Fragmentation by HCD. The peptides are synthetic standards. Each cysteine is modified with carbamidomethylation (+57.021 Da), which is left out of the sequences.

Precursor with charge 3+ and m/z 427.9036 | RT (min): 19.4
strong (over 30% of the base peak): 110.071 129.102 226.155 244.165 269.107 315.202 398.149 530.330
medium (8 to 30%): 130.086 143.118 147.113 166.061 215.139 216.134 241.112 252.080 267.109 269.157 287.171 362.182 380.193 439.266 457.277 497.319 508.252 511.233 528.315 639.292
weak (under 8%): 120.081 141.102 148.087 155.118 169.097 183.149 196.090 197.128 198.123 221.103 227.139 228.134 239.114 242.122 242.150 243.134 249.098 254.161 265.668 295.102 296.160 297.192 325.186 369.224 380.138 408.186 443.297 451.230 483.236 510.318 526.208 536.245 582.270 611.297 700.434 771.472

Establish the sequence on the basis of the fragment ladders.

The precursor at m/z 427.9036, charge 3+, has a neutral mass of 1280.689 Da.

y ladder as read from the C-terminus, with water plus a proton (19.018) as the base:
y1 147.113: +128.095 = K
y2 244.165: +97.052 = P
y3 315.202: +71.037 = A
y4 443.297: +128.095 = K
y5 530.330: +87.033 = S
y7 700.434: +170.104 = a gap that could be A + V, or G + L/I
y8 771.472: +71.038 = A
From the final y ion to the full peptide (MH+): 510.22 = an unresolved gap

b ladder (N-terminus first), start = proton (1.007):
b2 269.107: +268.100 = a gap that could be H + M
b3 398.149: +129.042 = E
b4 511.233: +113.084 = L/I
b5 582.270: +71.037 = A
b6 639.292: +57.022 = G

Across the two ladders, b 639.292 to the complement of y 530.330: 113.08 = L/I

The steps fix [gap 268.100]ELAGLSKAPK, where a mass stands for residues that they leave open. L = Leu or Ile.

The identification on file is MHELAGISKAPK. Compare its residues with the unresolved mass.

268.100: MH, 268.099 by calculation
Whole peptide: calculated 1280.691 Da, measured 1280.689.

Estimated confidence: 99%
Explained peaks: y1+ (147.11), y2+ (244.17), y3+ (315.20), y4+ (443.30), y5+ (530.33), y5++ (265.67), y7+ (700.43), y8+ (771.47), b2+ (269.11), b3+ (398.15), b4+ (511.23), b5+ (582.27), b6+ (639.29), y1-H2O+ (129.10), y1-NH3+ (130.09), y2-H2O+ (226.16), y2-NH3+ (227.14), y3-H2O+ (297.19), b3-H2O+ (380.14), a2+ (241.11), a4+ (483.24), a6+ (611.30), internal AP-CO (141.10), internal AP (169.10), internal SK-H2O (198.12), internal EL-CO (215.14), internal SK (216.13), internal HE-CO (239.11), internal LAG (242.15), internal EL (243.13), internal HE-H2O (249.10), internal HE (267.11), internal SKA (287.17), internal HEL-H2O (362.18), internal HEL (380.19), internal HELA (451.23), H immonium (110.07)